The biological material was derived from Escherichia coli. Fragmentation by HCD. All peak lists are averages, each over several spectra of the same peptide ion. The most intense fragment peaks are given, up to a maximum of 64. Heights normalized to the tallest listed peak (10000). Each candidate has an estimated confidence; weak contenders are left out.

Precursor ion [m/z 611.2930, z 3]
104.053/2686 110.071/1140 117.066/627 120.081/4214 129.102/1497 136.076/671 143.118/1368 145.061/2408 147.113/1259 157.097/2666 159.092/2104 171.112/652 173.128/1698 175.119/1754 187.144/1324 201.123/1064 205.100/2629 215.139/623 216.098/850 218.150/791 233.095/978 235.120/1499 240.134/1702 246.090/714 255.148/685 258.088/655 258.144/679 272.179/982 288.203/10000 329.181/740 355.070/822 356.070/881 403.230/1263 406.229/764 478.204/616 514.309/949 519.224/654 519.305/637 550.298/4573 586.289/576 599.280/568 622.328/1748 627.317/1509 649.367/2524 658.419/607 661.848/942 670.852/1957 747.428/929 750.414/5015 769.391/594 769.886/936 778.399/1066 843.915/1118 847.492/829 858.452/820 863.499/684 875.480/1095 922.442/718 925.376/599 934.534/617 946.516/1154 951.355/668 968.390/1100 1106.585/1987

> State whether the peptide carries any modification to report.
Affirmative: carboxylation on M2.

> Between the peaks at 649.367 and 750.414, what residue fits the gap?
Gap: 101.047 | Match: threonine (T) | Residue mass: 101.048

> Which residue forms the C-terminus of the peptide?
Residue: arginine (R).

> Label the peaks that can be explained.
104.053: imm(M) | 110.071: imm(H) | 120.081: imm(F) | 173.128: internal TV-CO | 175.119: y1 | 187.144: internal IT-CO | 201.123: internal TV | 215.139: internal IT | 216.098: internal NT | 235.120: internal PH | 288.203: y2 | 403.230: y3 | 478.204: internal PHGDA | 550.298: y4 | 622.328: y11++ | 649.367: y5 | 661.848: y12-H2O++ | 670.852: y12++ | 750.414: y6 | 769.391: y14-H2O++ | 769.886: y14-NH3++ | 778.399: y14++ | 863.499: y7 | 934.534: y8 | 951.355: b9-H2O | 1106.585: y10

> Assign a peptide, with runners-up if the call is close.
TM[+43.9898]NTPHGDAITVFDLR
Probability: 0.99

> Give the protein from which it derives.
S-ribosylhomocysteine lyase (luxS, P45578), residues 24 to 39.